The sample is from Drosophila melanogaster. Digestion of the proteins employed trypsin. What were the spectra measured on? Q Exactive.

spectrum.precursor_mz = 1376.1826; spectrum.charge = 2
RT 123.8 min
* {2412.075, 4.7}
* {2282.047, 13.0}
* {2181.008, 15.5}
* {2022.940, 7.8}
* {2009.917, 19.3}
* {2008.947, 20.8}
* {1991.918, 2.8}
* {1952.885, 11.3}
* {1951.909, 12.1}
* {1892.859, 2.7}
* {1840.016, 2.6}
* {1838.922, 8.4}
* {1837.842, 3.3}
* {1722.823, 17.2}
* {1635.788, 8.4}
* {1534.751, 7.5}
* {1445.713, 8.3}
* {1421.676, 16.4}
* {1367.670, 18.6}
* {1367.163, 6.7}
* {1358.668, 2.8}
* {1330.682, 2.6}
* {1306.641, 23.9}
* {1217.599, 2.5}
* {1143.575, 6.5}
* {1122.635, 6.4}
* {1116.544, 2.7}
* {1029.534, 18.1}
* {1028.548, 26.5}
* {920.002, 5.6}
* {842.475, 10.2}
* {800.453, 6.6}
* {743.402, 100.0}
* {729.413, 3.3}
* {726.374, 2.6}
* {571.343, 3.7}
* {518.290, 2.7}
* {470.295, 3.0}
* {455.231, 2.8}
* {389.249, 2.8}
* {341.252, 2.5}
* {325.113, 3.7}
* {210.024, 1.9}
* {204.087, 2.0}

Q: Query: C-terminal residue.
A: Arginine (R)

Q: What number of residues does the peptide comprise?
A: Peptide length = 24 residues.

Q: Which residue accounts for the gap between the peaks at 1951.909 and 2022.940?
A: Gap of 71.031 observed, consistent with residue mass 71.037 for alanine (A).

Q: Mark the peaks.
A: y3 +TLR (389.249), y4 +E (518.290), y6 +PQ (743.402), y7 +V (842.475), y8 +W (1028.548), y9 +D (1143.575), y10 +Y (1306.641), y11 +D (1421.676), y12 +I (1534.751), y13 +T (1635.788), y14 +S (1722.823), y15 +D (1837.842), y16 +N (1951.909), y17 +A (2022.940), y19 +GT (2181.008), y20 +T (2282.047), b3 +KVI (341.252), b4 +E (470.295), b5 +T (571.343), b7 +GT (729.413), b8 +A (800.453), b10 +ND (1029.534), b11 +S (1116.544), b12 +T (1217.599), b13 +I (1330.682), b14 +D (1445.713), b18 (2008.947), y6-17 (726.374), b17-17 (1892.859), b18-17 (1991.918), parent-18^2 (1367.163), parent-17^2 (1367.670)

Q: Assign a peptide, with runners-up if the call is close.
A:
1. KVIETGTANDSTIDYDWVPQETLR, 99%

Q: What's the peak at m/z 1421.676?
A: m/z 1421.676 is due to y11, that is, the last 11 residues (DYDWVPQETLR), charge 1+.

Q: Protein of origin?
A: Translocon-associated protein subunit alpha (l(1)G0320, Q9W335), residues 235 to 258.